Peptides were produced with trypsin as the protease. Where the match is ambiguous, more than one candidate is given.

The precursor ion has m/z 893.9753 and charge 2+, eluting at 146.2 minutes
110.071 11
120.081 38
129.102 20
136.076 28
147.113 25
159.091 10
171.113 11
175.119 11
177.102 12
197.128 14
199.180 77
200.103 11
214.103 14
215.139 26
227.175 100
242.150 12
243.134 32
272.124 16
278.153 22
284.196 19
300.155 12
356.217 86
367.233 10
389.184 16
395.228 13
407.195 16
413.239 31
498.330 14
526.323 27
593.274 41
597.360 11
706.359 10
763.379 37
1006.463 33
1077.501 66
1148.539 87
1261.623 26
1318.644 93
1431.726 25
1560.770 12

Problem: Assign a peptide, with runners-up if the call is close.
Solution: ILEIGLAANEGLWEMK
How sure: 99%

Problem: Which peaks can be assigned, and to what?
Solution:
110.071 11 unknown
120.081 38 unknown
129.102 20 y1-H2O
136.076 28 unknown
147.113 25 y1
159.091 10 immonium W
171.113 11 internal-IG
175.119 11 unknown
177.102 12 unknown
197.128 14 unknown
199.180 77 a2
200.103 11 unknown
214.103 14 unknown
215.139 26 internal-LE-CO
227.175 100 b2
242.150 12 internal-GLA
243.134 32 internal-LE
272.124 16 unknown
278.153 22 y2
284.196 19 internal-IGL
300.155 12 internal-EIG
356.217 86 b3
367.233 10 unknown
389.184 16 y3-H2O
395.228 13 unknown
407.195 16 y3
413.239 31 internal-LEIG
498.330 14 a5
526.323 27 b5
593.274 41 y4
597.360 11 unknown
706.359 10 y5
763.379 37 y6
1006.463 33 y8
1077.501 66 y9
1148.539 87 y10
1261.623 26 y11
1318.644 93 y12
1431.726 25 y13
1560.770 12 y14

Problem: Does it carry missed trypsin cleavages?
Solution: Missed cleavages: none.

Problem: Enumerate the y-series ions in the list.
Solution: y1, y2, y3, y4, y5, y6, y8, y9, y10, y11, y12, y13 and y14.

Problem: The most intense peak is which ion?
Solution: m/z 227.175 is labelled b2, which refers to the first 2 residues (IL), charge 1+.

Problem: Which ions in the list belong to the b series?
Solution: b2, b3 and b5.